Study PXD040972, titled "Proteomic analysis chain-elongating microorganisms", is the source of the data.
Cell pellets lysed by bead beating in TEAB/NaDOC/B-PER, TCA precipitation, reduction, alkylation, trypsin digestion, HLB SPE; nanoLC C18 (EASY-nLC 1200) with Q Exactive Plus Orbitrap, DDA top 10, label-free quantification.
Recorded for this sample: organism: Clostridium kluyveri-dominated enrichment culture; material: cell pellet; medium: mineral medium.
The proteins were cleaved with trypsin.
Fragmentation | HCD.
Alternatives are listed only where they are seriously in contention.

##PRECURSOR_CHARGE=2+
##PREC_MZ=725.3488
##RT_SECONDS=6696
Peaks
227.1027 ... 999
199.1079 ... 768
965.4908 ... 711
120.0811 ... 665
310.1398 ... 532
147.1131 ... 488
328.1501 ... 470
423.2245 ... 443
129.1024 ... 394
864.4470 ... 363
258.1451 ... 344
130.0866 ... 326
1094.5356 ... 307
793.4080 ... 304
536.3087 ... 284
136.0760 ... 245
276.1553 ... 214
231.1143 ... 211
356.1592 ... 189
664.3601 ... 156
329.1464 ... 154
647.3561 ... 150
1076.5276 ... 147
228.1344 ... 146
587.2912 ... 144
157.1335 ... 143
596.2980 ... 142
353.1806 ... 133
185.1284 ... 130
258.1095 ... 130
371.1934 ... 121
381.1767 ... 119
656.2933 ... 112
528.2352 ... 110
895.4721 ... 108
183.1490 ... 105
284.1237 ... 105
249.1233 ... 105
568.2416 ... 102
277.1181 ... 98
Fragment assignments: y1 at 147.1131, y2 at 276.1553, y3 at 423.2245, y4 at 536.3087, y5 at 664.3601, y6 at 793.4080, y7 at 864.4470, y8 at 965.4908, y9 at 1094.5356, y10(2+) at 596.2980, b3 at 356.1592, y1-H2O at 129.1024, y1-NH3 at 130.0866, y2-H2O at 258.1451, y9-H2O at 1076.5276, y10-H2O(2+) at 587.2912, b5-H2O at 568.2416, a2 at 231.1143, int(PE-CO) at 199.1079, int(PE) at 227.1027, int(FE-CO) at 249.1233, int(EQ) at 258.1095, int(FE) at 277.1181, int(PET-H2O) at 310.1398, int(PET) at 328.1501, int(AEQ) at 329.1464, int(EQL-H2O) at 353.1806, int(EQL) at 371.1934, F immonium at 120.0811
Peptide matches:
1. (pyro)-QFPETAEQLFEK | 99%
Mods: cyclisation to pyroglutamate on the N-terminus
Molecular formula: C67H96N14O22
Theoretical neutral mass: 1448.6824 Da
Precursor mass error: +0.5 ppm
Share of listed intensity explained: 87%
Bonds covered: 10 of 11
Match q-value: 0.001
Order not shown by the fragments: Q1-F2